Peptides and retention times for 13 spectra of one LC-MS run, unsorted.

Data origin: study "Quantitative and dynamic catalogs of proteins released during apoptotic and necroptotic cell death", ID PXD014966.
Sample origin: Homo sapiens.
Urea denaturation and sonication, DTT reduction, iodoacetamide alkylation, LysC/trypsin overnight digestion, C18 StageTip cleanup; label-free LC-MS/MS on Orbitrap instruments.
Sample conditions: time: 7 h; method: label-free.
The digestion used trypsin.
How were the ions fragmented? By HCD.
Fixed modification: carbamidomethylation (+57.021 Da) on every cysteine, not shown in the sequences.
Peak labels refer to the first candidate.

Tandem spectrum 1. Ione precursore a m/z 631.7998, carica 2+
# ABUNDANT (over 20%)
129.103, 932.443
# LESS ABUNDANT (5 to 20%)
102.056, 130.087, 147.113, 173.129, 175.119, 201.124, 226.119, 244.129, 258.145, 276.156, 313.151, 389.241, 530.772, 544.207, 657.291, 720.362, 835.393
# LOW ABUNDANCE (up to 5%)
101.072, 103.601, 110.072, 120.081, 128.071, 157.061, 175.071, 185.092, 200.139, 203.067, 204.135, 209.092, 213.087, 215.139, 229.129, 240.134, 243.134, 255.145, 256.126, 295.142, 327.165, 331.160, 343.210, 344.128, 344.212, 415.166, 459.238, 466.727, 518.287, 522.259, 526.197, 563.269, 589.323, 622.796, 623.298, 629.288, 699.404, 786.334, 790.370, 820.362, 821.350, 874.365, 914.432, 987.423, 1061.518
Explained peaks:
- 147.11: y1
- 276.16: y2
- 389.24: y3
- 518.29: y4
- 589.32: y5
- 720.36: y6
- 835.39: y7
- 932.44: y8
- 466.73: y8++
- 530.77: y9++
- 203.07: b2
- 331.16: b3
- 874.37: b8
- 129.10: y1-H2O
- 130.09: y1-NH3
- 258.15: y2-H2O
- 914.43: y8-H2O
- 522.26: y9-NH3++
- 313.15: b3-H2O
- 175.07: a2
- 622.80: precursor-H2O++
- 344.13: int(PDM)
- 415.17: int(PDMA)
- 544.21: int(PDMAE)
- 657.29: int(PDMAEI)
- 102.06: Imm-E
- 623.30: precursor-H2O++ isotope
Top hit: SDKPDMAEIEK
Estimated confidence: 99%
Recorded at 31.7 min

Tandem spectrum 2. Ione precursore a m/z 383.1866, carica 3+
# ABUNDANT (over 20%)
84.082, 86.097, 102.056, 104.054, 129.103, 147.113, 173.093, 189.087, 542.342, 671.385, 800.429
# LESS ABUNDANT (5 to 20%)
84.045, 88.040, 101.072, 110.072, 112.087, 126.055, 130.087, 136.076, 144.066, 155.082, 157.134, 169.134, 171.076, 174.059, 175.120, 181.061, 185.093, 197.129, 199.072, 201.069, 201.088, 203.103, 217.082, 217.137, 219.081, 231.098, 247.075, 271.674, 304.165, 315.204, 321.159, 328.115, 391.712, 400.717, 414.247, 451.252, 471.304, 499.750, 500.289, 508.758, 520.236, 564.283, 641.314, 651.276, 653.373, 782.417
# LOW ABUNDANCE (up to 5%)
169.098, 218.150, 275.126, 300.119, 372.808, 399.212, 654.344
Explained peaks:
- 147.11: y1
- 218.15: y2
- 315.20: y3
- 471.30: y4
- 542.34: y5
- 271.67: y5++
- 671.39: y6
- 800.43: y7
- 400.72: y7++
- 508.76: y9++
- 247.08: b2
- 129.10: y1-H2O
- 130.09: y1-NH3
- 653.37: y6-H2O
- 782.42: y7-H2O
- 391.71: y7-H2O++
- 499.75: y9-H2O++
- 219.08: a2
- 84.05: Imm-E-H2O
- 84.08: Imm-K-NH3
- 88.04: Imm-D
- 102.06: Imm-E
- 104.05: Imm-M
- 112.09: Imm-R-NH3
Top hit: MDTEEARPAK
Estimated confidence: 99%
Recorded at 14.6 min

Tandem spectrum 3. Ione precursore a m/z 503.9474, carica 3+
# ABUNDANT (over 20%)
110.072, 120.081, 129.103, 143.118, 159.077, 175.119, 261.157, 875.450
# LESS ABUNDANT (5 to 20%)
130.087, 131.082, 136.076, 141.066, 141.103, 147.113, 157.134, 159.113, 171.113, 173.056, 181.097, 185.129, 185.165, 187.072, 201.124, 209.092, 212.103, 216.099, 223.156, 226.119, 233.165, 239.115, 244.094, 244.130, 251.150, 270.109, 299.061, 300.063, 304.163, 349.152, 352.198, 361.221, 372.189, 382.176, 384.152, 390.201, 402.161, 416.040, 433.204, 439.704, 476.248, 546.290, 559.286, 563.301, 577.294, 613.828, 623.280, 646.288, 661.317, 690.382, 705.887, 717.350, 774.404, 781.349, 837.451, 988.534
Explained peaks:
- 175.12: y1
- 304.16: y2
- 433.20: y3
- 546.29: y4
- 661.32: y5
- 774.40: y6
- 875.45: y7
- 988.53: y8
- 563.30: y9++
- 613.83: y10++
- 705.89: y12++
- 171.11: b2
- 143.12: a2
- 352.20: int(LTH)
- 110.07: Imm-H
Top hit: VALTHLTLDLEER
Estimated confidence: 99%
Recorded at 75.8 min

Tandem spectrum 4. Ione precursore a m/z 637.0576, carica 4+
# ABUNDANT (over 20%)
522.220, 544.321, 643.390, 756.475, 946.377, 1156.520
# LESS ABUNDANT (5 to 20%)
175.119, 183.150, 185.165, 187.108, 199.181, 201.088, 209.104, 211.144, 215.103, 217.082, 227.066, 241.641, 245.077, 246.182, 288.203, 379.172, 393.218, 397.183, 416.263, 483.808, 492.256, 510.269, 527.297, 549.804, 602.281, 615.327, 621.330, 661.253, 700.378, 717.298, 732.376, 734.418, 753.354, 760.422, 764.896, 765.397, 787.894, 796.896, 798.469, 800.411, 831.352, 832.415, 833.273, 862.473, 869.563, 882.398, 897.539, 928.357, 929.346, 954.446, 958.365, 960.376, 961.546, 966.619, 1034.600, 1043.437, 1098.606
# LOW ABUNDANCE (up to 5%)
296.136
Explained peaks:
- 246.18: y2
- 393.22: y3
- 621.33: y5
- 734.42: y6
- 862.47: y7
- 961.55: y8
- 1098.61: y9
- 549.80: y9++
- 615.33: y10++
- 732.38: y12++
- 796.90: y13++
- 832.42: y14++
- 954.45: y16++
- 209.10: b2
- 296.14: b3
- 397.18: b4
- 510.27: b5
- 753.35: b7
- 882.40: b8
- 798.47: y7-CH4SO
- 897.54: y8-CH4SO
- 1034.60: y9-CH4SO
- 700.38: y12-CH4SO++
- 764.90: y13-CH4SO++
- 787.89: y13-H2O++
- 800.41: y14-CH4SO++
- 379.17: b4-H2O
- 492.26: b5-H2O
- 765.40: y13-CH4SO++ isotope
Top hit: AHSTLQDEAESFMHVQLEVM(+15.99)VK
Estimated confidence: 99%
Recorded at 89.8 min

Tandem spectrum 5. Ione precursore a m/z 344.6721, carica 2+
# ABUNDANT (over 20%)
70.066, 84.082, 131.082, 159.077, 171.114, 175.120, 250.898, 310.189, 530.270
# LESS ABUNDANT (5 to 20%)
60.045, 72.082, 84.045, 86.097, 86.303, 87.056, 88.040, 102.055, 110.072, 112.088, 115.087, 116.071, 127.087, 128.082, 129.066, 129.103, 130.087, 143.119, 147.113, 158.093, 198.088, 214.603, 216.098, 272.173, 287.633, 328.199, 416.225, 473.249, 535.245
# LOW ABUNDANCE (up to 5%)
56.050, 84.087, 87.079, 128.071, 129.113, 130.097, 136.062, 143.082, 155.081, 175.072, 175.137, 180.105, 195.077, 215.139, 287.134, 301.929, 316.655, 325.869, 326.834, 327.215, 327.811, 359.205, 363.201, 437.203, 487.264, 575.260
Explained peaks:
- 175.12: y1
- 359.21: y3
- 416.23: y4
- 473.25: y5
- 530.27: y6
- 159.08: b2
- 216.10: b3
- 158.09: y1-NH3
- 198.09: b3-H2O
- 60.05: a1
- 131.08: a2
- 127.09: int(GP-CO)
- 129.07: int(AG)
- 155.08: int(GP)
- 70.07: Imm-P
- 112.09: Imm-R-NH3
- 129.11: Imm-R
Top hit: SAGGGPSR
Estimated confidence: 95%
Recorded at 5.8 min

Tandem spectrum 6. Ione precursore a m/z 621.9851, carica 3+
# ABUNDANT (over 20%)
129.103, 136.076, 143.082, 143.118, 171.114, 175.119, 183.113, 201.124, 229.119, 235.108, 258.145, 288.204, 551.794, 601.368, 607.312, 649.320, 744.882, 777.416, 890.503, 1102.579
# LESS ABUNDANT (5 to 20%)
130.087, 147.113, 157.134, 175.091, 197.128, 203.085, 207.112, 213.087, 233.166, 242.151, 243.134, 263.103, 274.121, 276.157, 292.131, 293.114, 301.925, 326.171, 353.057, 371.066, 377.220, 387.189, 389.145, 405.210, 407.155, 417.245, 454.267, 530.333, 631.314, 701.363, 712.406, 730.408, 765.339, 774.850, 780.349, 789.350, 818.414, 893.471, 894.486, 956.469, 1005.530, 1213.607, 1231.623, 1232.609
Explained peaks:
- 147.11: y1
- 276.16: y2
- 649.32: y5
- 777.42: y6
- 890.50: y7
- 1005.53: y8
- 1102.58: y9
- 551.79: y9++
- 1231.62: y10
- 701.36: y12++
- 744.88: y13++
- 818.41: y14++
- 229.12: b2
- 129.10: y1-H2O
- 130.09: y1-NH3
- 258.15: y2-H2O
- 387.19: y3-H2O
- 631.31: y5-H2O
- 1213.61: y10-H2O
- 607.31: y10-H2O++
- 201.12: a2
- 143.12: int(GI-CO)
- 171.11: int(GI)
- 207.11: int(FS-CO)
- 213.09: int(PD)
- 235.11: int(FS)
- 243.13: int(IE)
- 263.10: int(DF)
- 274.12: int(FSG-H2O)
- 292.13: int(FSG)
- 326.17: int(PDI)
- 407.16: int(DFSG)
- 454.27: int(PDIK)
Top hit: LDFSGIEPDIKPFEEK
Estimated confidence: 99%
Recorded at 87.2 min

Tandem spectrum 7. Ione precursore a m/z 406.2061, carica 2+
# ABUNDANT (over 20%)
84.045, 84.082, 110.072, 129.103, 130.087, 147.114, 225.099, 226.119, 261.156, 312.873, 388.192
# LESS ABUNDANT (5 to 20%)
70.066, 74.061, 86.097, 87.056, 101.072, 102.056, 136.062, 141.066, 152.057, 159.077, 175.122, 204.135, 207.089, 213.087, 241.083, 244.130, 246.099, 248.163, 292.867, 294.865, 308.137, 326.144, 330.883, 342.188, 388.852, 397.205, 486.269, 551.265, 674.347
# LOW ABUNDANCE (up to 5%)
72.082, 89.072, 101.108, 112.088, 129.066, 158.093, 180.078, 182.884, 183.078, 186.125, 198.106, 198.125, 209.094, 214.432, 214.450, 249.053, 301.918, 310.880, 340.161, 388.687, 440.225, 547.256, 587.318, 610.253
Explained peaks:
- 147.11: y1
- 261.16: y2
- 486.27: y4
- 587.32: y5
- 674.35: y6
- 225.10: b2
- 326.14: b3
- 551.27: b5
- 129.10: y1-H2O
- 130.09: y1-NH3
- 244.13: y2-NH3
- 207.09: b2-H2O
- 308.14: b3-H2O
- 397.21: precursor-H2O++
- 340.16: int(PQN)
- 70.07: Imm-P
- 74.06: Imm-T
- 84.05: Imm-Q-NH3
- 84.08: Imm-K-NH3
- 87.06: Imm-N
- 101.07: Imm-Q
- 101.11: Imm-K
- 110.07: Imm-H
Top hit: HSTPQNK
Estimated confidence: 99%
Recorded at 1.4 min

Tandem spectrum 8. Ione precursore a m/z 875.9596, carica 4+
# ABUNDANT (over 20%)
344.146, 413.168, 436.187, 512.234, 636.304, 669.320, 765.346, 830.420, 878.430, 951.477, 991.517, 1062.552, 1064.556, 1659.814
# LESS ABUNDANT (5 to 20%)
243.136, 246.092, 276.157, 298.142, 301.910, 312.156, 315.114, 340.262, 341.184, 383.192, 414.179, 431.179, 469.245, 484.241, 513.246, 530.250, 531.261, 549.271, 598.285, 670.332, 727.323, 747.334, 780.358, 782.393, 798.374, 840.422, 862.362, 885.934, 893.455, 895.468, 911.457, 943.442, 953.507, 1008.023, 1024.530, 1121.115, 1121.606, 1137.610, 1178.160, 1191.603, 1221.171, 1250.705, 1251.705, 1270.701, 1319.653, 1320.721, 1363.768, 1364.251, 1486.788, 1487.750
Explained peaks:
- 276.16: y2
- 436.19: y3
- 549.27: y4
- 636.30: y5
- 765.35: y6
- 878.43: y7
- 991.52: y8
- 1062.55: y9
- 1191.60: y10
- 1319.65: y11
- 830.42: y14++
- 951.48: y16++
- 1008.02: y17++
- 1064.56: y18++
- 1121.12: y19++
- 1221.17: y21++
- 1270.70: y22++
- 344.15: b3
- 431.18: b4
- 530.25: b5
- 862.36: b8
- 1486.79: b14
- 531.26: y4-H2O
- 747.33: y6-H2O
- 885.93: y15-H2O++
- 413.17: b4-H2O
- 512.23: b5-H2O
- 243.14: int(LE)
- 246.09: int(MN)
- 340.26: int(LLL)
- 341.18: int(PDK)
- 469.25: int(PDKQ)
- 598.29: int(PDKQE)
- 669.32: int(PDKQEA)
Top hit: DVESVMNSVVSLLLILEPDKQEALIESLCEK
Estimated confidence: 99%
Recorded at 99.7 min

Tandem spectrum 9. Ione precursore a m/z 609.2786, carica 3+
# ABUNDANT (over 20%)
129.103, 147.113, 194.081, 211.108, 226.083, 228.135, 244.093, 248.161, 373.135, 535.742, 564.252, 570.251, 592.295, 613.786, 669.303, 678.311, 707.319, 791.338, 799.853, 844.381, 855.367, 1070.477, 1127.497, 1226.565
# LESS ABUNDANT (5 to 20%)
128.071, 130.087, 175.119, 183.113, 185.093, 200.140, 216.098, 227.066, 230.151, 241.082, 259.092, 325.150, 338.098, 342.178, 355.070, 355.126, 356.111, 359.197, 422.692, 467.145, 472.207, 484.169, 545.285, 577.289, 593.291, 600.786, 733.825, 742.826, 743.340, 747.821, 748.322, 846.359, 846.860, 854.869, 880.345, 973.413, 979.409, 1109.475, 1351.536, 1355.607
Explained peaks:
- 147.11: y1
- 248.16: y2
- 592.30: y5
- 707.32: y6
- 844.38: y7
- 422.69: y7++
- 1070.48: y9
- 535.74: y9++
- 1127.50: y10
- 564.25: y10++
- 1226.57: y11
- 613.79: y11++
- 1355.61: y12
- 678.31: y12++
- 742.83: y13++
- 799.85: y14++
- 228.14: b2
- 342.18: b3
- 129.10: y1-H2O
- 130.09: y1-NH3
- 230.15: y2-H2O
- 359.20: y3-H2O
- 669.30: y12-H2O++
- 733.83: y13-H2O++
- 791.34: y14-NH3++
- 854.87: y15-H2O++
- 855.37: y15-NH3++
- 211.11: b2-NH3
- 325.15: b3-NH3
- 200.14: a2
- 216.10: int(SQ)
- 226.08: int(NE-H2O)
- 241.08: int(EE-H2O)
- 244.09: int(NE)
- 259.09: int(EE)
- 355.13: int(NEE-H2O)
- 373.14: int(NEE)
- 472.21: int(NEEV)
Top hit: VQNEEVGPEHDSQETK
Estimated confidence: 99%
Recorded at 17.0 min

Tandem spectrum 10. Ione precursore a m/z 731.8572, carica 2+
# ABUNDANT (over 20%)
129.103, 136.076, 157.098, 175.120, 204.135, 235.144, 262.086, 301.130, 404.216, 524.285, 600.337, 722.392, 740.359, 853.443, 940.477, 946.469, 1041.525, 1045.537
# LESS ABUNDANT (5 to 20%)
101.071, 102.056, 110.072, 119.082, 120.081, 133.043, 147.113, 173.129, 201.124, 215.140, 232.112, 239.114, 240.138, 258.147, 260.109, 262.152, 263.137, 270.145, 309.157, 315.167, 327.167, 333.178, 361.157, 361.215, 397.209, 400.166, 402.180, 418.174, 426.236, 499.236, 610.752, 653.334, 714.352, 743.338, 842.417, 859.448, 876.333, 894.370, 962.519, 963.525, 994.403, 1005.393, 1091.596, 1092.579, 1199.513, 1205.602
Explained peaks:
- 147.11: y1
- 204.14: y2
- 333.18: y3
- 404.22: y4
- 600.34: y6
- 946.47: y9
- 1045.54: y10
- 157.10: b2
- 258.15: b3
- 418.17: b4
- 315.17: y3-H2O
- 714.35: y7-NH3
- 842.42: y8-NH3
- 240.14: b3-H2O
- 400.17: b4-H2O
- 499.24: b5-H2O
- 129.10: a2
- 361.16: int(VTC)
- 397.21: int(PVAE)
- 101.07: Imm-Q
- 102.06: Imm-E
- 133.04: Imm-C(cam)
Top hit: GVTCVSQMPVAEGK
Estimated confidence: 99%
Recorded at 48.3 min

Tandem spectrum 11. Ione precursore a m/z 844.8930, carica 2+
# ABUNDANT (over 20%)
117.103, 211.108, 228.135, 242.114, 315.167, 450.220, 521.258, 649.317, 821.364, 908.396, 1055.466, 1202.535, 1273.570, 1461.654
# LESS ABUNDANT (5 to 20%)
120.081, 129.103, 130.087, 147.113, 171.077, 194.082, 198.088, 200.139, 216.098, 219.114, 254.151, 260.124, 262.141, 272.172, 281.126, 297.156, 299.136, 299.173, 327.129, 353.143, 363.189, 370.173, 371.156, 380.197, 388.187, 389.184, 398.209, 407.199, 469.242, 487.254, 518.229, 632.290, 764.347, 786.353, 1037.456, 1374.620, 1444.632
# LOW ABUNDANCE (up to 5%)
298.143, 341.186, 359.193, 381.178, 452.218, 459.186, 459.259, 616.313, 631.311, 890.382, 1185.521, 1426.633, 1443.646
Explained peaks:
- 147.11: y1
- 262.14: y2
- 363.19: y3
- 450.22: y4
- 521.26: y5
- 649.32: y6
- 764.35: y7
- 821.36: y8
- 908.40: y9
- 1055.47: y10
- 1202.54: y11
- 1273.57: y12
- 1374.62: y13
- 1461.65: y14
- 228.14: b2
- 315.17: b3
- 487.25: b5
- 129.10: y1-H2O
- 130.09: y1-NH3
- 631.31: y6-H2O
- 632.29: y6-NH3
- 890.38: y9-H2O
- 1037.46: y10-H2O
- 1443.65: y14-H2O
- 1444.63: y14-NH3
- 786.35: y15-H2O++
- 211.11: b2-NH3
- 297.16: b3-H2O
- 298.14: b3-NH3
- 398.21: b4-H2O
- 469.24: b5-H2O
- 616.31: b6-H2O
- 200.14: a2
- 459.26: a5
- 198.09: int(QS-H2O)
- 216.10: int(QS)
- 219.11: int(AF)
- 242.11: int(STA-H2O)
- 260.12: int(STA)
- 120.08: Imm-F
Top hit: VQSTAFFSGDQASTDK
Estimated confidence: 99%
Recorded at 50.9 min

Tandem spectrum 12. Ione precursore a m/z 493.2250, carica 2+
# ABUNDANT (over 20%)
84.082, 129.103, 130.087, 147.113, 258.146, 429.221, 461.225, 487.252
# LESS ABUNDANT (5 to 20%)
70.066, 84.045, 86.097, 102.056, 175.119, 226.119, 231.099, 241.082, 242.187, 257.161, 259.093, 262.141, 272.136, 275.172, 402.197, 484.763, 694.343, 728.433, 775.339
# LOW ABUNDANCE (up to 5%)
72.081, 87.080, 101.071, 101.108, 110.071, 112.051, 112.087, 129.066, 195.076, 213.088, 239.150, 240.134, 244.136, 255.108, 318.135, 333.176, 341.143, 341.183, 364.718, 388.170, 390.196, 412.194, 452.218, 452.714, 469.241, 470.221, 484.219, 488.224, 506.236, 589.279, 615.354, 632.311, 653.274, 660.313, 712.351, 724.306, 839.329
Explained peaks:
- 147.11: y1
- 262.14: y2
- 333.18: y3
- 272.14: b2
- 506.24: b4
- 653.27: b5
- 724.31: b6
- 839.33: b7
- 129.10: y1-H2O
- 130.09: y1-NH3
- 255.11: b2-NH3
- 488.22: b4-H2O
- 318.14: b5-H2O++
- 660.31: b6-CH4SO
- 775.34: b7-CH4SO
- 244.14: a2
- 461.23: precursor-CH4SO++
- 484.22: precursor-H2O++
- 84.08: Imm-K-NH3
- 101.11: Imm-K
- 112.09: Imm-R-NH3
Top hit: RDFSM(+15.99)ADK
Estimated confidence: 99%
Recorded at 12.7 min

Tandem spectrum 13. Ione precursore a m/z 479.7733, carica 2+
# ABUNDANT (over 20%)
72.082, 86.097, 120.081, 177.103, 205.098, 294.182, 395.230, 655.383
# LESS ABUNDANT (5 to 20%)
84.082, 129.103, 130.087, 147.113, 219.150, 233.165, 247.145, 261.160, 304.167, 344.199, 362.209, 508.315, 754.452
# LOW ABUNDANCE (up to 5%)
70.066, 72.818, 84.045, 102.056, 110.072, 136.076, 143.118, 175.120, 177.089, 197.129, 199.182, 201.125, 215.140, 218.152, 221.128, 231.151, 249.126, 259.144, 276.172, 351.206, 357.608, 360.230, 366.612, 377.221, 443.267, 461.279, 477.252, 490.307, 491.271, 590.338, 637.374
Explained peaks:
- 147.11: y1
- 294.18: y2
- 395.23: y3
- 508.32: y4
- 655.38: y5
- 754.45: y6
- 205.10: b2
- 304.17: b3
- 129.10: y1-H2O
- 130.09: y1-NH3
- 377.22: y3-H2O
- 490.31: y4-H2O
- 637.37: y5-H2O
- 177.10: a2
- 276.17: a3
- 197.13: int(IT-H2O)
- 215.14: int(IT)
- 219.15: int(FV-CO)
- 221.13: int(TF-CO)
- 233.17: int(FI-CO)
- 247.15: int(FV)
- 249.13: int(TF)
- 261.16: int(FI)
- 344.20: int(FIT-H2O)
- 360.23: int(VFI)
- 362.21: int(FIT)
- 461.28: int(VFIT)
- 72.08: Imm-V
- 84.08: Imm-K-NH3
- 86.10: Imm-L/I
- 120.08: Imm-F
Top hit: GFVFITFK
Estimated confidence: 99%
Recorded at 93.2 min